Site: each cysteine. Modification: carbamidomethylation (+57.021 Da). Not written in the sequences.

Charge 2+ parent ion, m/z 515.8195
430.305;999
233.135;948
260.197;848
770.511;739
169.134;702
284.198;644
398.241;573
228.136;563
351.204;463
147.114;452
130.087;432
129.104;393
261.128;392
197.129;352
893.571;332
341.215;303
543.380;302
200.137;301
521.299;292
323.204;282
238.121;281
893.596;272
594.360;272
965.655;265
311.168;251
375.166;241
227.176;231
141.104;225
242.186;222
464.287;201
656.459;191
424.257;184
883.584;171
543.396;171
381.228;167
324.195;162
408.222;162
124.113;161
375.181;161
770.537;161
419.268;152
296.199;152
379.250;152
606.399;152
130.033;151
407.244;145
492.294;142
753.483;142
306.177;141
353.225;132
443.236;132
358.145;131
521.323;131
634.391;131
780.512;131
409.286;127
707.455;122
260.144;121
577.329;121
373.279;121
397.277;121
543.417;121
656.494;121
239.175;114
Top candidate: M[Oxidation]LNLLGILK
How sure: high
Modified residues: oxidation on M1
Matched intensity: 51%
Protein match: Intraflagellar transport protein 81 homolog (Ift81, O35594)
Residues: 65-73
Explained peaks: 147.11 [y(1)], 260.20 [y(2)], 373.28 [y(3)], 430.31 [y(4)], 543.38 [y(5)], 656.46 [y(6)], 770.51 [y(7)], 883.58 [y(8)], 261.13 [b(2)], 375.17 [b(3)], 130.09 [y(1)-NH3], 242.19 [y(2)-H2O], 753.48 [y(7)-NH3], 197.13 [b(2)-CH4SO], 311.17 [b(3)-CH4SO], 358.15 [b(3)-NH3], 424.26 [b(4)-CH4SO], 594.36 [b(6)-CH4SO], 233.14 [a(2)], 284.20 [int LLG], 341.22 [int LNL], 397.28 [int LLGI], 398.24 [int NLLG]

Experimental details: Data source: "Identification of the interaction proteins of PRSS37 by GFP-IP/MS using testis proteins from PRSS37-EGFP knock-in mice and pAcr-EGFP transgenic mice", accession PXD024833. The sample is from Mus musculus. Sample details: material: testis; genotype: PRSS37-EGFP knock-in heterozygous; extract: anti-GFP immunoprecipitation. Cleaved with trypsin. The instrument was TripleTOF 5600.